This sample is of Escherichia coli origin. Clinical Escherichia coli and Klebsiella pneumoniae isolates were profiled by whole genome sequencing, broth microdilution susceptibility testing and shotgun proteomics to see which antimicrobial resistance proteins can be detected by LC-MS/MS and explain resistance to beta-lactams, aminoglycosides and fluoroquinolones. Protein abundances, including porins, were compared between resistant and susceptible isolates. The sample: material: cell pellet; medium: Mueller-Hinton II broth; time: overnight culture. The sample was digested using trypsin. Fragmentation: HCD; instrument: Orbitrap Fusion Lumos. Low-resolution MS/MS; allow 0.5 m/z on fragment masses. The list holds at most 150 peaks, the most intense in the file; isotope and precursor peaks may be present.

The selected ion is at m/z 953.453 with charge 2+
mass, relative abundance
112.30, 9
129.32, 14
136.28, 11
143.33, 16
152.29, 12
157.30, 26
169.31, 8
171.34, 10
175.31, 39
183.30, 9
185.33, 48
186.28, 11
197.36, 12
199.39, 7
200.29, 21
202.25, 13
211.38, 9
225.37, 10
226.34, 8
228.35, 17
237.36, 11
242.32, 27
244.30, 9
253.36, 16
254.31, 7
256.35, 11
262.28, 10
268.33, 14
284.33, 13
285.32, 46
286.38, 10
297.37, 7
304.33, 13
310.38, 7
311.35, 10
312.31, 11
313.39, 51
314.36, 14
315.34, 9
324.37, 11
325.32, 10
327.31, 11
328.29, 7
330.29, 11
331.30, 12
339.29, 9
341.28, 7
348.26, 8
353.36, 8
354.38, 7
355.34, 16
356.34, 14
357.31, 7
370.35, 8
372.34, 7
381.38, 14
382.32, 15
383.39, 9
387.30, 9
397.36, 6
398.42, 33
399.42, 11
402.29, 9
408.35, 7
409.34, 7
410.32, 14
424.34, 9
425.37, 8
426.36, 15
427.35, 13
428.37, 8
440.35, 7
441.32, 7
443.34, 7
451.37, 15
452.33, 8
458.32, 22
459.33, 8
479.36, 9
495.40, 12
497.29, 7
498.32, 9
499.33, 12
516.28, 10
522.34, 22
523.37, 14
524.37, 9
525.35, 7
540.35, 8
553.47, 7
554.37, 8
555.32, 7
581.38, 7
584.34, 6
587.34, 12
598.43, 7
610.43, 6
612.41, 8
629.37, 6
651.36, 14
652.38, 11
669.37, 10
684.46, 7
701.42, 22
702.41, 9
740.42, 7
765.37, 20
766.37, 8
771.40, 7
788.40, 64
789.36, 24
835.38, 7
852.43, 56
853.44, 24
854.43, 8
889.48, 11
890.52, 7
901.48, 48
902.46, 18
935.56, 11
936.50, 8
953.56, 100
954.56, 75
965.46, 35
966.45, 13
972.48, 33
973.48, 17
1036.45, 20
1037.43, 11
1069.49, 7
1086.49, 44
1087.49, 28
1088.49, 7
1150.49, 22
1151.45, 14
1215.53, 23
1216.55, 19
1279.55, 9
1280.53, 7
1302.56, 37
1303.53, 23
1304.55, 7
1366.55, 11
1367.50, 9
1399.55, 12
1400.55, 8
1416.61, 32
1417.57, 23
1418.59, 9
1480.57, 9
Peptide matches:
1. LAAGLNSENALSNEAM(+15.99)ER (almost certain)
Mods: oxidation on M16
Elemental formula: C76H128N24O31S
Calculated monoisotopic mass: 1904.8898 Da
Share of listed intensity explained: 27%
Bonds covered: 16 of 17
Species: Escherichia coli
Stretches of unproven order: L1-A2
Peak assignments: 175.31 = y1 | 304.33 = y2 | 451.37 = y3 | 522.34 = y4 | 651.36 = y5 | 765.37 = y6 | 852.43 = y7 | 965.46 = y8 | 1036.45 = y9 | 1150.49 = y10 | 1279.55 = y11 | 1480.57 = y13 | 185.33 = b2 | 256.35 = b3 | 313.39 = b4 | 426.36 = b5 | 540.35 = b6 | 408.35 = b5-H2O | 610.43 = b7-NH3 | 157.30 = a2 | 228.35 = a3 | 285.32 = a4 | 398.42 = a5 | 766.37 = y6 isotope | 853.44 = y7 isotope | 966.45 = y8 isotope | 1037.43 = y9 isotope | 1151.45 = y10 isotope | 1280.53 = y11 isotope